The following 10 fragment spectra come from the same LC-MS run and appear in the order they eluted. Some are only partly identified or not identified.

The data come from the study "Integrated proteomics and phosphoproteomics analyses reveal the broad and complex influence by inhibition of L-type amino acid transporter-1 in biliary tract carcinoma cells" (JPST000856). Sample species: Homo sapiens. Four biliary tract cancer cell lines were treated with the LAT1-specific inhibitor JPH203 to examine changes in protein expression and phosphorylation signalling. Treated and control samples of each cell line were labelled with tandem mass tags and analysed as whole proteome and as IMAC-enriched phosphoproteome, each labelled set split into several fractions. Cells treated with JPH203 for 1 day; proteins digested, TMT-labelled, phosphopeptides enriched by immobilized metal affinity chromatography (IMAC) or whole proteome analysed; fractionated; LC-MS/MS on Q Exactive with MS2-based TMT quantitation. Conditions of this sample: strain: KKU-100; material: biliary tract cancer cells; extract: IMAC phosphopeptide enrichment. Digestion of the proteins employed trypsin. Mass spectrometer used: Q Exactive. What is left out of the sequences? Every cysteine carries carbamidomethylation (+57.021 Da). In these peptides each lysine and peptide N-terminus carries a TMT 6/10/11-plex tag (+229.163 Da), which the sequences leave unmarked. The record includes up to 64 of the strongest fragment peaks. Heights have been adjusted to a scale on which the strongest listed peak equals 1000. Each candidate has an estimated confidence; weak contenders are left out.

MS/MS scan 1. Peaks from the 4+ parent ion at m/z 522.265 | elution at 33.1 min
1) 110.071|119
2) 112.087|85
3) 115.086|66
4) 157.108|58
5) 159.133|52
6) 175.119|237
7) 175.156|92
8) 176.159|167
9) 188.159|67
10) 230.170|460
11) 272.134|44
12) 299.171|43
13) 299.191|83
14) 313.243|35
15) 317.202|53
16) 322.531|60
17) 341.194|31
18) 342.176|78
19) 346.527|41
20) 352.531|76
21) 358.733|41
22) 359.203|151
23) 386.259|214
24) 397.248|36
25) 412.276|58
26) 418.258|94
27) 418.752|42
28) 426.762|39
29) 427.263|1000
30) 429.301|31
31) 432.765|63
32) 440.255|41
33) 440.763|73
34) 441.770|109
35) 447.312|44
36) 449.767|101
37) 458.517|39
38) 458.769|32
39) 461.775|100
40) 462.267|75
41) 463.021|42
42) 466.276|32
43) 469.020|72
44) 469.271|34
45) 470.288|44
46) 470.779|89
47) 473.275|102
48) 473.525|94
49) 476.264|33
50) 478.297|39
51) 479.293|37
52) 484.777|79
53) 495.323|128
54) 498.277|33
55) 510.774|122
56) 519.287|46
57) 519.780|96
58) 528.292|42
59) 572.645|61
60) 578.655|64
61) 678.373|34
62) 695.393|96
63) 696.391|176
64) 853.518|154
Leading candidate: S(ph)LS(ph)RERN(deam)HKPSR
Estimated probability: 0.65
Runners-up: none close
Peak assignments: 110.071 [Imm-H] | 112.087 [Imm-R-NH3] | 157.108 [y1-H2O] | 175.119 [y1] | 230.170 [tag ion] | 341.194 [y3-H2O] | 342.176 [y3-NH3] | 358.733 [y4++] | 359.203 [y3] | 412.276 [b2-H3PO4] | 418.258 [y5-H2O++] | 418.752 [y5-NH3++] | 427.263 [y5++] | 476.264 [y6-NH3++] | 484.777 [y6++] | 696.391 [y9-H2O++] | 853.518 [y5]

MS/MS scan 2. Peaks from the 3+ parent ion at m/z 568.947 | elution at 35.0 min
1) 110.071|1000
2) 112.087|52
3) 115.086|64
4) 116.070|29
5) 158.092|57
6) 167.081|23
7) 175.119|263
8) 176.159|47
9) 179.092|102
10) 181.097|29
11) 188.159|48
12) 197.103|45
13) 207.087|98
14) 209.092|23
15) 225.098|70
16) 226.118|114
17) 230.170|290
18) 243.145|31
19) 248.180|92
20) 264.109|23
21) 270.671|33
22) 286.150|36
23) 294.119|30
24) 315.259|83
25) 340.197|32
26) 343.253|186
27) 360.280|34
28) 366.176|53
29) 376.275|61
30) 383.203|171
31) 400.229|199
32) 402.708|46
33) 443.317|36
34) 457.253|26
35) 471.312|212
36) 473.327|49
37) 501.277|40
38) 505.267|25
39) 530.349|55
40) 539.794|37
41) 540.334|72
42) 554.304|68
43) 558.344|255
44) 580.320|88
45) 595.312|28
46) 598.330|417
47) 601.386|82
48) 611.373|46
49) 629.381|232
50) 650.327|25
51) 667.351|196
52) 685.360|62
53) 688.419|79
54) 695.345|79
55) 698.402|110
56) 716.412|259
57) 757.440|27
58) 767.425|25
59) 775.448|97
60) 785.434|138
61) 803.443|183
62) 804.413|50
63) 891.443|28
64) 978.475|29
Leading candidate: LQSASSHS(ph)PTPQR
Estimated probability: 0.99
Runners-up: none close
Modified residues: phosphorylation on S8 | Source protein: Dynamin-2 (DNM2, P50570) | Protein's organism: Homo sapiens
Peak assignments: 110.071 [Imm-H] | 112.087 [Imm-R-NH3] | 158.092 [y1-NH3] | 175.119 [y1] | 197.103 [int SH-CO] | 207.087 [int SH-H2O] | 225.098 [int SH] | 226.118 [int PQ] | 230.170 [tag ion] | 286.150 [y2-NH3] | 315.259 [a1] | 343.253 [b1] | 383.203 [y3-NH3] | 400.229 [y3] | 402.708 [y7-H3PO4++] | 443.317 [a2] | 471.312 [b2] | 501.277 [y4] | 505.267 [b8-H3PO4++] | 530.349 [a3] | 540.334 [b3-H2O] | 558.344 [b3] | 580.320 [y5-H2O] | 598.330 [y5] | 601.386 [a4] | 611.373 [b4-H2O] | 629.381 [b4] | 667.351 [y6-H3PO4] | 688.419 [a5] | 698.402 [b5-H2O] | 716.412 [b5] | 775.448 [a6] | 785.434 [b6-H2O] | 803.443 [b6] | 804.413 [y7-H3PO4] | 891.443 [y8-H3PO4] | 978.475 [y9-H3PO4]

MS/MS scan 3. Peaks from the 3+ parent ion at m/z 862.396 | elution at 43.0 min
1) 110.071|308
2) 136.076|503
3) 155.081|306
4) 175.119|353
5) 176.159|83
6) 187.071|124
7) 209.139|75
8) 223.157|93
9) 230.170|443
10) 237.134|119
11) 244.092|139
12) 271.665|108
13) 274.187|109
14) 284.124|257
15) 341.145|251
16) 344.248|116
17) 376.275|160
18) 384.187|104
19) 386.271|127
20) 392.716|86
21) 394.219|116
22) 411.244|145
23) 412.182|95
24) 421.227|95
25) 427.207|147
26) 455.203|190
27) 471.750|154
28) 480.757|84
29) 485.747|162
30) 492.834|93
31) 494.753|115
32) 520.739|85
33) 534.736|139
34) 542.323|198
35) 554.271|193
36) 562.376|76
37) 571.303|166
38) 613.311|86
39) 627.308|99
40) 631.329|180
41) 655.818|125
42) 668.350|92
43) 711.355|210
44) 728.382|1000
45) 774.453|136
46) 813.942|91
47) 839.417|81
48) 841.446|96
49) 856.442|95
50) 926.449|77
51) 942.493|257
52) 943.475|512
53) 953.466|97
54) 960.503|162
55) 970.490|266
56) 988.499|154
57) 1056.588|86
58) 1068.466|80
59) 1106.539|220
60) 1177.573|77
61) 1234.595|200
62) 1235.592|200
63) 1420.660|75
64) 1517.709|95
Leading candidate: RSS(ph)AGGGGEPGEGAYSQPGYHVR
Estimated probability: 0.65
Runners-up: RS(ph)SAGGGGEPGEGAYSQPGYHVR (prob. 0.30)
Source protein: Ankyrin repeat domain-containing protein 26 (ANKRD26, Q9UPS8) | Protein's organism: Homo sapiens
Peak assignments, assuming the first: 110.071 [Imm-H] | 136.076 [Imm-Y] | 155.081 [int PG] | 175.119 [y1] | 187.071 [int GE] | 209.139 [int HV-CO] | 230.170 [tag ion] | 237.134 [int HV] | 244.092 [int GGE] | 271.665 [b3-H3PO4++] | 274.187 [y2] | 284.124 [int GEP] | 341.145 [int GGEP] | 386.271 [b1] | 392.716 [b7-H3PO4++] | 394.219 [y3-NH3] | 411.244 [y3] | 412.182 [int PGEGA] | 421.227 [b8-H3PO4++] | 455.203 [int PGYH] | 485.747 [b9-H3PO4++] | 534.736 [b9++] | 542.323 [b3-H3PO4] | 554.271 [int PGYHV] | 627.308 [b12-H3PO4++] | 631.329 [y5] | 655.818 [b13-H3PO4++] | 711.355 [y6-NH3] | 728.382 [y6] | 839.417 [y7-NH3] | 841.446 [b8-H3PO4] | 856.442 [y7] | 926.449 [y8-NH3] | 943.475 [y8] | 970.490 [b9-H3PO4] | 1068.466 [b9] | 1106.539 [y9] | 1177.573 [y10] | 1234.595 [y11] | 1235.592 [y11 13C] | 1420.660 [y13] | 1517.709 [y14]

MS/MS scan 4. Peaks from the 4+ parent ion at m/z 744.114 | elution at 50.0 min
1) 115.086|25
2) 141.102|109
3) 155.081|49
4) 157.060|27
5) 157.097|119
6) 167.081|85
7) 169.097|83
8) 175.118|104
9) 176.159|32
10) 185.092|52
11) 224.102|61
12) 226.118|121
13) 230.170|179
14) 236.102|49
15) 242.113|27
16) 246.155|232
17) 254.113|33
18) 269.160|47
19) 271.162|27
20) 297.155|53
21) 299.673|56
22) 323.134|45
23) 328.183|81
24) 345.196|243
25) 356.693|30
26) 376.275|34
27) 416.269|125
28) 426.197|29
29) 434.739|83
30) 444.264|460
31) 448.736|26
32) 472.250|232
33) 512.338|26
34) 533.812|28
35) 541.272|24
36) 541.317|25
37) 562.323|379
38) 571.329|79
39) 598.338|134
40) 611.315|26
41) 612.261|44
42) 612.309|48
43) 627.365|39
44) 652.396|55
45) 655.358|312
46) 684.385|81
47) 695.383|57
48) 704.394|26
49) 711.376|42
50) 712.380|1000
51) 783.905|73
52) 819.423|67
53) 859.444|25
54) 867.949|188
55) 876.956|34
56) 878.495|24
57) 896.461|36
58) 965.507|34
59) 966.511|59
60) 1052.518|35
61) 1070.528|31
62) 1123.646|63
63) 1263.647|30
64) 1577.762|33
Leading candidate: DVPGGGPSSSAPAGAEADGPKAS(ph)PEAR
Estimated probability: 0.99
Runners-up: none close
Modified residues: phosphorylation on S23 | Source protein: MICAL-like protein 1 (MICALL1, Q8N3F8) | Protein's organism: Homo sapiens
Peak assignments: 141.102 [int AP-CO] | 155.081 [int PG] | 157.097 [int PS-CO] | 167.081 [int PS-H2O] | 169.097 [int AP] | 175.118 [y1] | 185.092 [int PS] | 224.102 [int GPS-H2O] | 226.118 [int PAG] | 230.170 [tag ion] | 242.113 [int GPS] | 246.155 [y2] | 297.155 [int APAG] | 345.196 [b1] | 416.269 [a2] | 426.197 [int PAGAE] | 444.264 [b2] | 472.250 [y4] | 512.338 [int GPK] | 533.812 [y8-H3PO4++] | 541.272 [y5-H3PO4] | 541.317 [b3] | 562.323 [y9-H3PO4++] | 598.338 [b4] | 611.315 [y9++] | 612.309 [y6-H3PO4] | 627.365 [a5] | 655.358 [b5] | 684.385 [a6] | 712.380 [b6] | 783.905 [y14-H3PO4++] | 819.423 [y15-H3PO4++] | 867.949 [y16-H3PO4++] | 896.461 [b8] | 1052.518 [b10-H2O] | 1070.528 [b10] | 1123.646 [y9-H3PO4]

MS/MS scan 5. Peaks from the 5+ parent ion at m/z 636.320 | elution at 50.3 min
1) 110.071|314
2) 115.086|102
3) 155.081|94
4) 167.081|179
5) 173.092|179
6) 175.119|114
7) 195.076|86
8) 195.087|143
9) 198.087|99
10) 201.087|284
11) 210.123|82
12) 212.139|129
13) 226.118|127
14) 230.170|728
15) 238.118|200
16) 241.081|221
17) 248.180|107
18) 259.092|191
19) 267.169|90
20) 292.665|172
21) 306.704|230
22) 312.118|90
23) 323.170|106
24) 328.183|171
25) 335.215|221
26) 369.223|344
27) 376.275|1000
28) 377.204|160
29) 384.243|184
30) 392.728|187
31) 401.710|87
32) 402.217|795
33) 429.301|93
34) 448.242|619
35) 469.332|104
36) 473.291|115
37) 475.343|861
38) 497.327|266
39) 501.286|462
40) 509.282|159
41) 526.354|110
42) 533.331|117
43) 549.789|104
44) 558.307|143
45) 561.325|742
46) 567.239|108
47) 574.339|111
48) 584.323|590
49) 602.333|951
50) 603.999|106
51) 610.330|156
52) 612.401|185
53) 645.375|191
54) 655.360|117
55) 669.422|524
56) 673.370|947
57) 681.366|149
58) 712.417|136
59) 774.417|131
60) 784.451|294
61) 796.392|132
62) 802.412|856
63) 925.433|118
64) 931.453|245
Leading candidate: GDVTAEEAAGAS(ph)PAKANGQEN(deam)GHVK picked at isotope +1
Estimated probability: 0.90
Runners-up: none close
Modified residues: phosphorylation on S12 and deamidation on N21 | Source protein: MARCKS-related protein (MARCKSL1, P49006) | Protein's organism: Homo sapiens
Peak assignments: 110.071 [Imm-H] | 155.081 [int TA-H2O] | 173.092 [int TA] | 195.087 [int GH] | 201.087 [int AE] | 230.170 [tag ion] | 241.081 [int EE-H2O] | 259.092 [int EE] | 306.704 [y3++] | 335.215 [y4++] | 376.275 [y1] | 392.728 [y5++] | 402.217 [b2] | 429.301 [int AK] | 448.242 [y6-H2O++] | 473.291 [a3] | 475.343 [y2] | 501.286 [b3] | 526.354 [int PAK] | 549.789 [y8++] | 574.339 [a4] | 584.323 [b4-H2O] | 602.333 [b4] | 612.401 [y3] | 645.375 [a5] | 655.360 [b5-H2O] | 669.422 [y4] | 673.370 [b5] | 774.417 [a6] | 784.451 [y5] | 802.412 [b6] | 931.453 [b7]

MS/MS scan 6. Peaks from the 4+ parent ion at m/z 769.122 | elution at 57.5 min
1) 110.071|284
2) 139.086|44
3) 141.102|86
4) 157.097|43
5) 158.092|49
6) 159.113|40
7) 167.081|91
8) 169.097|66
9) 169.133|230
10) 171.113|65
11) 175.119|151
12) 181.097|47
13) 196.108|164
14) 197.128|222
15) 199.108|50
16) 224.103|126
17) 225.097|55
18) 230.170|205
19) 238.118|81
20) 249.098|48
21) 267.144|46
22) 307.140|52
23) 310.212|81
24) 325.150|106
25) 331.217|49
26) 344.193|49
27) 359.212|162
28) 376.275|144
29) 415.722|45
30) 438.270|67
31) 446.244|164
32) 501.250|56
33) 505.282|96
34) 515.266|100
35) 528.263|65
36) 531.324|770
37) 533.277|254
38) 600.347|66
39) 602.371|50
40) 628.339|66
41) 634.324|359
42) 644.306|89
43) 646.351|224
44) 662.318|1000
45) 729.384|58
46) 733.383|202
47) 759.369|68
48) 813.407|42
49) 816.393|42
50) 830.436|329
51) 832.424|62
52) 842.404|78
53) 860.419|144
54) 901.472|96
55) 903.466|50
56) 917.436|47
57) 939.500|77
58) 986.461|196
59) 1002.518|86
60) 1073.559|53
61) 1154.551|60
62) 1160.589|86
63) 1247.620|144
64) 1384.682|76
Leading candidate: ESSEPTGS(ph)PAPVIQHSSATAPSN(deam)GLSVR
Estimated probability: 0.90
Runners-up: none close
Modified residues: phosphorylation on S8 and deamidation on N23 | Source protein: Cyclic AMP-dependent transcription factor ATF-7 (ATF7, P17544) | Protein's organism: Homo sapiens
Peak assignments: 110.071 [Imm-H] | 141.102 [int PA-CO] | 158.092 [y1-NH3] | 169.097 [int PA] | 169.133 [int PV-CO] | 171.113 [int GL] | 175.119 [y1] | 181.097 [int PT-H2O] | 197.128 [int PV] | 199.108 [int PT] | 225.097 [int HS] | 230.170 [tag ion] | 310.212 [int PVI] | 331.217 [a1] | 344.193 [y3-NH3] | 359.212 [b1] | 415.722 [y8++] | 438.270 [int PVIQ] | 446.244 [b2] | 505.282 [a3] | 515.266 [b3-H2O] | 531.324 [y5] | 533.277 [b3] | 628.339 [y6-H2O] | 634.324 [a4] | 644.306 [b4-H2O] | 646.351 [y6] | 662.318 [b4] | 733.383 [y7] | 759.369 [b5] | 813.407 [y16++] | 830.436 [y8] | 832.424 [a6] | 842.404 [b6-H2O] | 860.419 [b6] | 901.472 [y9] | 917.436 [b7] | 986.461 [b8-H3PO4] | 1002.518 [y10] | 1073.559 [y11] | 1154.551 [b10-H3PO4] | 1160.589 [y12] | 1247.620 [y13] | 1384.682 [y14]

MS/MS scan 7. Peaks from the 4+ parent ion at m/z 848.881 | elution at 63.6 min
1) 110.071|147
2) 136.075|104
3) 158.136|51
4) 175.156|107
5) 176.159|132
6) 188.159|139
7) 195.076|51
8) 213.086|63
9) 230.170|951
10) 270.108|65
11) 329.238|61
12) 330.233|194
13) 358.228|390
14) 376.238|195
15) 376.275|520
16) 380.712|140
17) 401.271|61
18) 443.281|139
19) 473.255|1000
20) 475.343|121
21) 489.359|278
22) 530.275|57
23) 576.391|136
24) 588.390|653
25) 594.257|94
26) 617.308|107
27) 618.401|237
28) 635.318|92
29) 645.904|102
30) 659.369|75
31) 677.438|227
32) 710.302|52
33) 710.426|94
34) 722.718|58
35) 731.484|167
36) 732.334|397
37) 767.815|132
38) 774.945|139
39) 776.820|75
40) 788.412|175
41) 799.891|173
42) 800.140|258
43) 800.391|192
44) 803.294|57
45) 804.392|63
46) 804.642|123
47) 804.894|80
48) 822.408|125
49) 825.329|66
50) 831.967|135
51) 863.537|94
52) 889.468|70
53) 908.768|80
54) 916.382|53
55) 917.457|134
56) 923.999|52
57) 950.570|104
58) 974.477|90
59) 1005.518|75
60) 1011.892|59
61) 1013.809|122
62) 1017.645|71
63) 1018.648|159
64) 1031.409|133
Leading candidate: QN(deam)GS(ph)NDS(ph)DRYSDNEEDSKIELK picked at isotope +1
Estimated probability: 0.90
Runners-up: none close
Modified residues: deamidation on N2, phosphorylation on S4 and phosphorylation on S7 | Source protein: Lamina-associated polypeptide 2, isoforms beta/gamma (TMPO, P42167) | Protein's organism: Homo sapiens
Peak assignments: 136.075 [Imm-Y] | 230.170 [tag ion] | 330.233 [a1] | 358.228 [b1] | 376.275 [y1] | 473.255 [b2] | 489.359 [y2] | 530.275 [b3] | 588.390 [y6++] | 618.401 [y3] | 645.904 [y7++] | 710.426 [y8++] | 731.484 [y4] | 774.945 [y9++] | 831.967 [y10++] | 923.999 [y12-H2O++] | 1005.518 [y13-H2O++]

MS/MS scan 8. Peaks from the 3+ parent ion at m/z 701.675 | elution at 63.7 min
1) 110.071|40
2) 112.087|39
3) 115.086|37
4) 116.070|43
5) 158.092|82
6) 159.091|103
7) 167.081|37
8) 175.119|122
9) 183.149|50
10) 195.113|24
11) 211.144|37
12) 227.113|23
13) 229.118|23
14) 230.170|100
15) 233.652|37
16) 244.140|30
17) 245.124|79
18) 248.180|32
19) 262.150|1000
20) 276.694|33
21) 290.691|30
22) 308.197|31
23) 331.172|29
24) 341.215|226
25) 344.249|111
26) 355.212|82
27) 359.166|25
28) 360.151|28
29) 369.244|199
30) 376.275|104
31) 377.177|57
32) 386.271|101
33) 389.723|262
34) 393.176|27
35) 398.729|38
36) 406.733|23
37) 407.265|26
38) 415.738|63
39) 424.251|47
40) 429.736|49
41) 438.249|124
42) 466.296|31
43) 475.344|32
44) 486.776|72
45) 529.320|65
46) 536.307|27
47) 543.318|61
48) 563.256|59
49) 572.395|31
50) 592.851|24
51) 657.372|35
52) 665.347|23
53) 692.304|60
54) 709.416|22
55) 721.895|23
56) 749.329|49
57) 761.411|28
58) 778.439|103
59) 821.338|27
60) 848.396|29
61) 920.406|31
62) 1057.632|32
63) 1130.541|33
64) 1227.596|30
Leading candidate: RPPES(ph)PPIVEEWNSR picked at isotope +1
Estimated probability: 0.70
Runners-up: none close
Peak assignments: 112.087 [Imm-R-NH3] | 158.092 [y1-NH3] | 159.091 [Imm-W] | 175.119 [y1] | 183.149 [int PI-CO] | 195.113 [int PP] | 211.144 [int PI] | 229.118 [int VE] | 230.170 [tag ion] | 233.652 [b2-NH3++] | 244.140 [y2-H2O] | 245.124 [y2-NH3] | 262.150 [y2] | 290.691 [b3++] | 308.197 [int PPI] | 355.212 [b4++] | 359.166 [y3-NH3] | 386.271 [b1] | 389.723 [b5-H3PO4++] | 407.265 [int PPIV] | 438.249 [b6-H3PO4++] | 466.296 [b2-NH3] | 486.776 [b7-H3PO4++] | 536.307 [int PPIVE] | 543.318 [b8-H3PO4++] | 592.851 [b9-H3PO4++] | 657.372 [b10-H3PO4++] | 665.347 [int PPIVEE] | 709.416 [b4] | 721.895 [b11-H3PO4++] | 778.439 [b5-H3PO4]

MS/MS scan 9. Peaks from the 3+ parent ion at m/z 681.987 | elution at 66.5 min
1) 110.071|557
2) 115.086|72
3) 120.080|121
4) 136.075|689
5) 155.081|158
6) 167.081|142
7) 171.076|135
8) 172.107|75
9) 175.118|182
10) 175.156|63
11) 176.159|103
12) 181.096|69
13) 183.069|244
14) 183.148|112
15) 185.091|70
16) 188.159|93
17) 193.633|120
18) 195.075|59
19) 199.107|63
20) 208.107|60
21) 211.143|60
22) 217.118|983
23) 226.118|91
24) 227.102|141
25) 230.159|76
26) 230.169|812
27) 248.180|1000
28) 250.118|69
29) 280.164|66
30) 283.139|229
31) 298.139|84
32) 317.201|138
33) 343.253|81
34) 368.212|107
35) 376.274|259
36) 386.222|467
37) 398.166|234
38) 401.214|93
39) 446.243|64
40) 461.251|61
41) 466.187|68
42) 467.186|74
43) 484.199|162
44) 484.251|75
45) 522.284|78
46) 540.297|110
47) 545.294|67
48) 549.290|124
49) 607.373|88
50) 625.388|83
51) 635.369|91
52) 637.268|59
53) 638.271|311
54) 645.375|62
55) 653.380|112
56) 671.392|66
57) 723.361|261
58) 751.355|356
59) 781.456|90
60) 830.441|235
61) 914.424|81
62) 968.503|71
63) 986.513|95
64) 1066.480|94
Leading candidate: SS(ph)PGLYTSPGQDSLQPT
Estimated probability: 0.85
Runners-up: none close
Modified residues: phosphorylation on S2 | Source protein: Synaptopodin (SYNPO, Q8N3V7) | Protein's organism: Homo sapiens
Peak assignments: 136.075 [Imm-Y] | 199.107 [y2-H2O] | 217.118 [y2] | 230.169 [tag ion] | 283.139 [int PGQ] | 317.201 [b1] | 386.222 [b2-H3PO4] | 398.166 [int PGQD] | 466.187 [b2-H2O] | 484.199 [b2] | 540.297 [b4-H3PO4] | 545.294 [y5] | 638.271 [b4] | 653.380 [b5-H3PO4] | 723.361 [a5] | 751.355 [b5] | 914.424 [b6]

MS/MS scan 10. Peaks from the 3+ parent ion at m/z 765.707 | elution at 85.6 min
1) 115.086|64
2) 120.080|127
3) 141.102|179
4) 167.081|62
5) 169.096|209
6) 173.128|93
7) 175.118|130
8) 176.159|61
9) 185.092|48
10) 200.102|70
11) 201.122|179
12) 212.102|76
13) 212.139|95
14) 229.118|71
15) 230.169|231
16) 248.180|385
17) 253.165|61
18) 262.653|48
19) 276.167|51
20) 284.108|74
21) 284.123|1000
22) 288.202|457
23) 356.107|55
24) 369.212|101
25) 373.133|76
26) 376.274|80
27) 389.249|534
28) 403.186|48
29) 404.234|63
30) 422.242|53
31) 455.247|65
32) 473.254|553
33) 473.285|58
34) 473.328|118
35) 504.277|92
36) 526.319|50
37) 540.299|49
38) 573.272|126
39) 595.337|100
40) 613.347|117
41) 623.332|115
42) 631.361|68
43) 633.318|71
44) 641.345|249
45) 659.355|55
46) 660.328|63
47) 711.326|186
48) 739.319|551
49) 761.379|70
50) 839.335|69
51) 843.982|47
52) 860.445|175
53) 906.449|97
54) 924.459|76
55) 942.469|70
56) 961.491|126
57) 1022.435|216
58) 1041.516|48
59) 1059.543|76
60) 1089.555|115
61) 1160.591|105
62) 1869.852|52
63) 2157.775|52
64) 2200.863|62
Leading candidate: SSS(ph)PAPADIAQTVQEDLRT
Estimated probability: 0.98
Runners-up: none close
Modified residues: phosphorylation on S3 | Source protein: Ras GTPase-activating protein-binding protein 1 (G3BP1, Q13283) | Protein's organism: Homo sapiens
Peak assignments: 230.169 [tag ion] | 276.167 [y2] | 284.123 [int PAD] | 373.133 [int QED] | 389.249 [y3] | 404.234 [b2] | 473.254 [b3-H3PO4] | 504.277 [y4] | 633.318 [y5] | 641.345 [b5-H3PO4] | 711.326 [a5] | 739.319 [b5] | 761.379 [y6] | 860.445 [y7] | 924.459 [b8-H3PO4] | 961.491 [y8] | 1022.435 [b8] | 1089.555 [y9] | 1160.591 [y10]